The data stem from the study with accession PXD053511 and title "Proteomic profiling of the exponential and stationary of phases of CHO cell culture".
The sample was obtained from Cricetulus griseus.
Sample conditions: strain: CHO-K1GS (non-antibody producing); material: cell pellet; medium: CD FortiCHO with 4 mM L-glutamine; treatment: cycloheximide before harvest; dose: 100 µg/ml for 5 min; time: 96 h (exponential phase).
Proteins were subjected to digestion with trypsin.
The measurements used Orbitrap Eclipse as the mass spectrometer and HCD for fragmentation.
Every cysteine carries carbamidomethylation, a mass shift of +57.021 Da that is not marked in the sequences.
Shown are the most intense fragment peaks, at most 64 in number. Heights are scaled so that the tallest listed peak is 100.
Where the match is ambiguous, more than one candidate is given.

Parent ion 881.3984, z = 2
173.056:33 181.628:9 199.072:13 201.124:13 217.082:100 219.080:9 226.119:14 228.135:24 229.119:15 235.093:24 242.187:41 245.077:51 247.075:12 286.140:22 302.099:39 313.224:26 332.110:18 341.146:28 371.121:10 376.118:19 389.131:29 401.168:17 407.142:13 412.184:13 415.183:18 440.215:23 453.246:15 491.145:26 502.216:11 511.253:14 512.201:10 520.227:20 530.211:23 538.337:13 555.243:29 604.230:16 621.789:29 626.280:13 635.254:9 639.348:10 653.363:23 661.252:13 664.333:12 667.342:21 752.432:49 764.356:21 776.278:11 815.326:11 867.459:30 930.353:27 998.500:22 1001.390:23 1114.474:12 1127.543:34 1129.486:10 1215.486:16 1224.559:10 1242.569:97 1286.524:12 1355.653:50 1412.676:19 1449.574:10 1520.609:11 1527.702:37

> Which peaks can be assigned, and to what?
235.093 y2, 407.142 y4, 520.227 y5, 635.254 y6, 1449.574 y13, 1520.609 y14, 242.187 b2, 313.224 b3, 538.337 b5, 653.363 b6, 752.432 b7, 867.459 b8, 998.500 b9, 1127.543 b10, 1242.569 b11, 621.789 b11^2+, 1355.653 b12, 1412.676 b13, 1527.702 b14, 764.356 b14^2+, 217.082 y2-18, 332.110 y3-18, 389.131 y4-18, 502.216 y5-18, 1224.559 b11-18, 173.056 int. GD, 201.124 int. DL-28, 219.080 int. DM-28, 226.119 int. PQ, 229.119 int. DL, 245.077 int. ED, 247.075 int. DM, 286.140 int. DLG, 302.099 int. GDE, 341.146 int. PQD, 376.118 int. DME, 401.168 int. DLGD, 412.184 int. APQD, 415.183 int. EDLG, 440.215 int. PQDV, 491.145 int. DMED, 555.243 int. PQDVD

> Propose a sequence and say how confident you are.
{"IKAPQDVDMEDLGDES": "99%"}